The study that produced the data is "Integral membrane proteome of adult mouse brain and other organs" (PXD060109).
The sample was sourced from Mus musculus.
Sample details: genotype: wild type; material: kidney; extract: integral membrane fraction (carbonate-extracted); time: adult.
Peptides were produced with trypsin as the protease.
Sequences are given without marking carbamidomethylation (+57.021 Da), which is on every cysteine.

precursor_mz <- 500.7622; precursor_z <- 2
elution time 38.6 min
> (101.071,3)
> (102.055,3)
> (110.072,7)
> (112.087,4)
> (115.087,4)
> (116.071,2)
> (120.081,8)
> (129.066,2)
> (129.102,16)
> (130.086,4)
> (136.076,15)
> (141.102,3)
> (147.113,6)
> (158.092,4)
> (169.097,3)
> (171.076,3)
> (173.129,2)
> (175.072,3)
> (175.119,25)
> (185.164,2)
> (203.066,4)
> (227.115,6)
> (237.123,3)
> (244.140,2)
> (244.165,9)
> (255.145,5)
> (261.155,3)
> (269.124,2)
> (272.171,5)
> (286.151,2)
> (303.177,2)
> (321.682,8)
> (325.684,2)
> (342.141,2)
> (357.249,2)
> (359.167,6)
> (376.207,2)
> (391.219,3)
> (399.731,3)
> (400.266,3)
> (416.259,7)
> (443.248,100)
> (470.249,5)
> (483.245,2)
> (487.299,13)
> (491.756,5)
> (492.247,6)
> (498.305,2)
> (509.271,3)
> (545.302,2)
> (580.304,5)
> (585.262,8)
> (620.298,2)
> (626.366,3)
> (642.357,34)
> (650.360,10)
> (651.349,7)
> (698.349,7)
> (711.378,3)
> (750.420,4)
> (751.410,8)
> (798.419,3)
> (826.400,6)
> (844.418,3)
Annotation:
y1 +R 175.119
y2 +Q 303.177
y3 +I 416.259
y4 +E 545.302
y5 +P 642.357
y5++ 321.682
y6++ +R 399.731
y7++ +S 443.248
b2 +DS 203.066
b3 +R 359.167
b5 +PE 585.262
b6 +I 698.349
b7 +Q 826.400
y1-NH3 158.092
y2-NH3 286.151
y6-NH3++ 391.219
b3-NH3 342.141
a2 175.072
prec-H2O++ 491.756
prec-NH3++ 492.247
int. SR 244.140
immonium Q 101.071
immonium E 102.055
immonium R-NH3 112.087
Best hit: DSRPEIQR - 99%
Modified residues: none
Formula: C40H69N15O15
Monoisotopic mass: 999.5098 Da
Precursor mass error: +0.1 ppm
Bonds covered: 7 of 7
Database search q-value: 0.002
Protein match: CKLF-like MARVEL transmembrane domain-containing protein 4 (Cmtm4, Q8CJ61)
Location: 198-205
Taxon: Mus musculus
Precursor neutral mass: 999.510 Da
Termini: one end was not made by the enzyme